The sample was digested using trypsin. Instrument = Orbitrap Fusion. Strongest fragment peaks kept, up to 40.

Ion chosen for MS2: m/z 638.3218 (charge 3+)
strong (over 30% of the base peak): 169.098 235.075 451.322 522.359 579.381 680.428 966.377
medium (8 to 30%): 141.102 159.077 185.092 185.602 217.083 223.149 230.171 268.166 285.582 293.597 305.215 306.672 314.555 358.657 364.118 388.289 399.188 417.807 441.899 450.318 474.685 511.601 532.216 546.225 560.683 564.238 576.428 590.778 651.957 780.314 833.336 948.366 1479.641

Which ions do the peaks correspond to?
int. PA-CO: 141.10
int. TG: 159.08
int. PA: 169.10
int. SE: 217.08
b2: 235.08
int. PAV: 268.17
tag ion: 305.22
b3: 364.12
y1: 451.32
y2: 522.36
b5-H2O: 546.23
b5: 564.24
y3: 579.38
y4: 680.43
b7: 780.31
b8-H2O: 833.34
b9-H2O: 948.37
b9: 966.38

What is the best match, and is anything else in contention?
M[+15.9949]SESLDTADPAVTGAK[+304.2071] [99%]

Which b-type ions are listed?
b2, b3, b5, b7 and b9.

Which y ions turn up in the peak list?
y1, y2, y3 and y4.

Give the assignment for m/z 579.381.
m/z 579.381 is labelled y3, which refers to the last 3 residues (GAK), charge 1+.